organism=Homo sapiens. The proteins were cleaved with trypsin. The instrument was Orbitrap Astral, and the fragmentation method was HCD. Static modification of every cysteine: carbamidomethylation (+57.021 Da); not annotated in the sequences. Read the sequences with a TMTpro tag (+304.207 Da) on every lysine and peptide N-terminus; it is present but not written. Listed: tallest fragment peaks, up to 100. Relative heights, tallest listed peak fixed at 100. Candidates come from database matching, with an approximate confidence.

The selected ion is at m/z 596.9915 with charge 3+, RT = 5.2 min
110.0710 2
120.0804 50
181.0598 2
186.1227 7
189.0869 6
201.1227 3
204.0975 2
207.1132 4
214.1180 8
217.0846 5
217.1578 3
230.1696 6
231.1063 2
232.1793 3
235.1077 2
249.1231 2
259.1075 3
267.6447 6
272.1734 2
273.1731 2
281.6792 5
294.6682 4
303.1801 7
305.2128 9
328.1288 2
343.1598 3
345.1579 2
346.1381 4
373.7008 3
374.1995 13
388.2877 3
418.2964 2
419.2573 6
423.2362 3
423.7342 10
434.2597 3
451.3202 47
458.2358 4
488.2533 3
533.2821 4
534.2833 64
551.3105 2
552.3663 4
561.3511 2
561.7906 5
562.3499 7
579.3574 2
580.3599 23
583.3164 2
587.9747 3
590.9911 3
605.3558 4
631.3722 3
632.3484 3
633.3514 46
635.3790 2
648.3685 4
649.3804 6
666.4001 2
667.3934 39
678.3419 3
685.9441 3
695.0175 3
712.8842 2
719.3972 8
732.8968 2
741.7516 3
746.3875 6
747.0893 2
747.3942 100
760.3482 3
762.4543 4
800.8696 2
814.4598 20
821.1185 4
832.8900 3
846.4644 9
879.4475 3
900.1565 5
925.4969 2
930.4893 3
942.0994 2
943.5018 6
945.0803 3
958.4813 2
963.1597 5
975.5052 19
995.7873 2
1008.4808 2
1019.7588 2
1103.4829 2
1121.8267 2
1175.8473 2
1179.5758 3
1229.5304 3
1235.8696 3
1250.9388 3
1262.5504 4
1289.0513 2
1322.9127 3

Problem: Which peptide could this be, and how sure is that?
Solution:
- NDVNVEFSEK (confident)

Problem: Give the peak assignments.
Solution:
| m/z | ion |
|---|---|
| 120.08 | imm. F |
| 186.12 | int. VN-CO |
| 207.11 | int. FS-CO |
| 214.12 | int. VN |
| 235.11 | int. FS |
| 281.68 | y2-H2O 2+ |
| 305.21 | cleaved tag |
| 343.16 | int. NVE |
| 419.26 | b1 |
| 451.32 | y1 |
| 534.28 | b2 |
| 562.35 | y2-H2O |
| 580.36 | y2 |
| 590.99 | prec-H2O 3+ |
| 605.36 | a3 |
| 633.35 | b3 |
| 649.38 | y3-H2O |
| 667.39 | y3 |
| 719.40 | a4 |
| 747.39 | b4 |
| 814.46 | y4 |
| 846.46 | b5 |
| 925.50 | y5-H2O |
| 943.50 | y5 |
| 958.48 | b6-NH3 |
| 975.51 | b6 |

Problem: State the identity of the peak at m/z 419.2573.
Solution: m/z 419.2573: b1, the first residue (N), charge 1+.

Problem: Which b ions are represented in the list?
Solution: b1, b2, b3, b4, b5 and b6.

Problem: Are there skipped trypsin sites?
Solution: Missed cleavages: none.

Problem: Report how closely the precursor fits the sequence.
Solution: Calculated m/z 596.9923 implies an error of -1.3 ppm.